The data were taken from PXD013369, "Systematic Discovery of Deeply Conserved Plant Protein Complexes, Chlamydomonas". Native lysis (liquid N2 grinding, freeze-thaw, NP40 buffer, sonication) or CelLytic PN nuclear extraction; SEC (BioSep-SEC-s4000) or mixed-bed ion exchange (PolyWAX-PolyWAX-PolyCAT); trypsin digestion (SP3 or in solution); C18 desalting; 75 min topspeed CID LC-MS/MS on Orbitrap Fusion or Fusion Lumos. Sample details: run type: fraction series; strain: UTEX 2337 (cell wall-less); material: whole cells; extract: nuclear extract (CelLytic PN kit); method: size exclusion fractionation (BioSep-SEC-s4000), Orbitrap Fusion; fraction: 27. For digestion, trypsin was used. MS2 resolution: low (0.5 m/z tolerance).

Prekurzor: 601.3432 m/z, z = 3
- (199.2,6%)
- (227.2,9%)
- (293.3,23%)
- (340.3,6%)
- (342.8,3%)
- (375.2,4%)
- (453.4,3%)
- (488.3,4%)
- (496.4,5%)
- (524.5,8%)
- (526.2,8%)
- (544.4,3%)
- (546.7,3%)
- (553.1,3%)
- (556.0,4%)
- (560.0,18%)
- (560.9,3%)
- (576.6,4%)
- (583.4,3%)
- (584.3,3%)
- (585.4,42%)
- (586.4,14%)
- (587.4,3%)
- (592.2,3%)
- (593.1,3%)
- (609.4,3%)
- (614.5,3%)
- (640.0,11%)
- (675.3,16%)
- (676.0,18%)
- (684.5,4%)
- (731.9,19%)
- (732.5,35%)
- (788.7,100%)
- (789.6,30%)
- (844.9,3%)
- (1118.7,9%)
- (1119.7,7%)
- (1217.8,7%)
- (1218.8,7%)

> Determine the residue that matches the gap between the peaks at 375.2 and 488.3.
A residue mass of 113.1, that of leucine or isoleucine (L/I), matches the observed gap of 113.1.

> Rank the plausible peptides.
  LLIIAEADHAAVPLAER [very high]

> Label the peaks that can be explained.
199.2 = a2 | 227.2 = b2 | 293.3 = y5++ | 340.3 = b3 | 342.8 = y6++ | 375.2 = y3 | 453.4 = b4 | 488.3 = y4 | 524.5 = b5 or b10++ | 526.2 = y15+++ | 560.0 = b11++ | 585.4 = y5 | 586.4 = y5 isotope | 609.4 = b12++ | 640.0 = y12++ | 675.3 = y13++ | 684.5 = y6 | 731.9 = y14++ | 788.7 = y15++ | 844.9 = y16++ | 1118.7 = b11 | 1119.7 = b11 isotope | 1217.8 = b12 | 1218.8 = b12 isotope

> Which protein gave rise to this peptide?
Splicing factor 3B subunit 3 (CHLRE_08g372800v5, A0A2K3DHC5), residues 790 to 806.

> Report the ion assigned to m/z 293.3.
m/z: 293.3 | Ion: y5++ | Description: the last 5 residues (PLAER), charge 2+

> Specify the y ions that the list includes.
y3, y4, y5, y6, y12, y13, y14, y15 and y16.

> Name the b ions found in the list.
b2, b3, b4, b11 and b12.